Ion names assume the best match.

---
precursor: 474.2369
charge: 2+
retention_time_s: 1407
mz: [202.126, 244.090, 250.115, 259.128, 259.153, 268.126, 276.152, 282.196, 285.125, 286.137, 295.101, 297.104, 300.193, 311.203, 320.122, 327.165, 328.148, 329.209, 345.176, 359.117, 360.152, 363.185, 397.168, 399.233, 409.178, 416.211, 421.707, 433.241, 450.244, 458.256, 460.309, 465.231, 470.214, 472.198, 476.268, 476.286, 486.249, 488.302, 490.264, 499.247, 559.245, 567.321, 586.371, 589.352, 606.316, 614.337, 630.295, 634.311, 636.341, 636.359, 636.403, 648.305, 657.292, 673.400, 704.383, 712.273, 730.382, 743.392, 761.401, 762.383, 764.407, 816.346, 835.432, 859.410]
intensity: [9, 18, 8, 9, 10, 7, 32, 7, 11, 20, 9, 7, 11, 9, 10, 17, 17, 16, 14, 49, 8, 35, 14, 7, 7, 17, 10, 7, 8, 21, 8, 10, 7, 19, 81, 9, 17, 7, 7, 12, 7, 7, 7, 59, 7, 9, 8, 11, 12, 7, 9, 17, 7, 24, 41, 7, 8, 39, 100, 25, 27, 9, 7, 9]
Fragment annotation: 276.15 y2 +KE | 363.19 y3 +S | 476.27 y4 +L | 589.35 y5 +I | 704.38 y6 +D | 761.40 y7 +G | 244.09 b3 +DAG | 359.12 b4 +D | 472.20 b5 +I | 259.13 y2-NH3 | 345.18 y3-H2O | 458.26 y4-H2O | 743.39 y7-H2O | 465.23 precursor-H2O 2+ | 286.14 internal GDI
Interpretation: DAGDILSKE, probability 0.75; else DAGDLLSKE, probability 0.25
These differ only by I and L, which have the same mass.

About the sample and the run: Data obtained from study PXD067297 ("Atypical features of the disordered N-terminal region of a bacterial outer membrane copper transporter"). Source organism: Caulobacter vibrioides NA1000. Recorded for this sample: strain: NA1000; medium: PYE. Digested with trypsin. Mass spectrometer used: timsTOF Pro.